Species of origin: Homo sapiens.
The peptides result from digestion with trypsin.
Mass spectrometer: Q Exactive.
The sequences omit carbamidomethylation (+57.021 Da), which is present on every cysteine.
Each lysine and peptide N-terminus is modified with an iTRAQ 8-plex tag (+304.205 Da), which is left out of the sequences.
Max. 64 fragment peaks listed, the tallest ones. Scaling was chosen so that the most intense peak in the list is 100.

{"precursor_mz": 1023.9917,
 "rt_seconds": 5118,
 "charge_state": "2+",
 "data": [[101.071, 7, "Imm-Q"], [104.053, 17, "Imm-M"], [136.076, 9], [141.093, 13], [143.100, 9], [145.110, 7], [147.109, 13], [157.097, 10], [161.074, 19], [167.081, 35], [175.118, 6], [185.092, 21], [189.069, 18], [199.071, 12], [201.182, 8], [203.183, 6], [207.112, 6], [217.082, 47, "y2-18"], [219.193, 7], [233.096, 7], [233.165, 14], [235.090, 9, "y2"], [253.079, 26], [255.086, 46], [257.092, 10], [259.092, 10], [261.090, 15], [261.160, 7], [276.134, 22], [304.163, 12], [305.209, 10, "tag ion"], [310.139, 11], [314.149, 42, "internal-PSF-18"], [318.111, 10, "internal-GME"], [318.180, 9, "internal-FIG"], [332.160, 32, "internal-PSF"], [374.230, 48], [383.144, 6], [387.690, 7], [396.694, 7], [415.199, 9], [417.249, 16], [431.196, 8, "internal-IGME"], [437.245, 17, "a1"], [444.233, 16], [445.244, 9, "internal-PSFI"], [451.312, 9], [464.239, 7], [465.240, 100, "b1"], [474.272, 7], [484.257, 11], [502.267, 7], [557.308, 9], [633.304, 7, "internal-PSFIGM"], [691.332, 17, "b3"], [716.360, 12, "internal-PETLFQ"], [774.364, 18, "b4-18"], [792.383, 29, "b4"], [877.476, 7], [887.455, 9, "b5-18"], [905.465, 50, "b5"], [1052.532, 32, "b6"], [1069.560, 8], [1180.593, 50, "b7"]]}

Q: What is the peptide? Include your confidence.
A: CPETLFQPSFIGMES
Probability: 99%

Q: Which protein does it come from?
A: Actin, alpha skeletal muscle (ACTA1, P68133), residues 259 to 273 (shared; other genes: 3).